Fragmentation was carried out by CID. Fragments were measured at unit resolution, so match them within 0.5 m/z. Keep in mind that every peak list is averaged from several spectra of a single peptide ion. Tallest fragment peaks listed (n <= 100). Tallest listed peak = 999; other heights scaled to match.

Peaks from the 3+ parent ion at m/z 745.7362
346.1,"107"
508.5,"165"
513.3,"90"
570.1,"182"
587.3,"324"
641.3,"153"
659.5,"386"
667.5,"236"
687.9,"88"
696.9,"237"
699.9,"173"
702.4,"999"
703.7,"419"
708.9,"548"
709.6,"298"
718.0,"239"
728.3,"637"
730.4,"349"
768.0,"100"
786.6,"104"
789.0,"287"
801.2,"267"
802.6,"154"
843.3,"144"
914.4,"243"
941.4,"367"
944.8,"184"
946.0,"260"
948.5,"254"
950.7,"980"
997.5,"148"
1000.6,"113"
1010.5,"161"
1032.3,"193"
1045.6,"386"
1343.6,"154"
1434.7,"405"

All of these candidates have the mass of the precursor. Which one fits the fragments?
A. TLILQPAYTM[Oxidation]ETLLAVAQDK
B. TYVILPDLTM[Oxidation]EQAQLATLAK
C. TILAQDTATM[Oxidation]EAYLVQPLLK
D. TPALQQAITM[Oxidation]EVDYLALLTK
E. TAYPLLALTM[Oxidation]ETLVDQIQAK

E fits best. Matches (b and y ions) = 0 for A, 2 for B, 1 for C, 0 for D and 15 for E.

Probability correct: 0.99
Annotation: y3 346.1, y9++ 508.5, y5 587.3, b6-H2O 641.3, b6 659.5, y12-H2O++ 687.9, y12++ 696.9, y6 702.4, b13-H2O++ 708.9, b13++ 718.0, b7 730.4, y14++ 789.0, y7 801.2, b8 843.3, y8 914.4, b17++ 946.0, y17++ 950.7, y9-H2O 997.5, b18-H2O++ 1000.6, y18++ 1032.3, b13 1434.7